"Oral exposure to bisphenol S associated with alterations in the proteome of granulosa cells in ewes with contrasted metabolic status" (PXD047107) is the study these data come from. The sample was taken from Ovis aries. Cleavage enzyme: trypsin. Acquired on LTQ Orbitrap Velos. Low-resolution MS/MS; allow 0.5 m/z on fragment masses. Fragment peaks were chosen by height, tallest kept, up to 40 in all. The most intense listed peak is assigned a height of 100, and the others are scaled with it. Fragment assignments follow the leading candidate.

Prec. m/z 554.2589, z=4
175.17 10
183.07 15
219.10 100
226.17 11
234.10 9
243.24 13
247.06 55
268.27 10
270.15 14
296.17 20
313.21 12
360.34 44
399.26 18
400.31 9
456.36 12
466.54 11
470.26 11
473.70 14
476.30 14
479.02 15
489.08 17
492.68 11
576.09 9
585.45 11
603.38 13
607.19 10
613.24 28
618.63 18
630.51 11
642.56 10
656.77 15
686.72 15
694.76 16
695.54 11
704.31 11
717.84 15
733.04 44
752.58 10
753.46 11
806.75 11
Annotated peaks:
* 175.17 = y1 +R
* 399.26 = y3 +SH
* 585.45 = y5 +SV
* 618.63 = y11(2+)
* 704.31 = y13(2+) +GD
* 470.26 = y13(3+)
* 733.04 = y14(2+) +G
* 247.06 = b2 +M(ox)V
* 360.34 = b3 +L
* 603.38 = b5 +EN
* 642.56 = b12-H2O(2+)
* 219.10 = a2
* 489.08 = y14(3+) or b4
* 806.75 = y15(2+) or b15-H2O(2+)
Match: M(ox)VLENFGGDGH(cam)ARGDSVSHR
How sure: 0.50
Could also be: M(ox)VLENFGGD(cam)GHARGDSVSHR 0.05; M(ox)VLENFGGDGHARGDSVSH(cam)R 0.05; M(ox)VLENFGGDGHARGD(cam)SVSHR 0.05; something unlisted 0.35
Same sequence; the site is what is uncertain.
Measured neutral mass: 2213.006 Da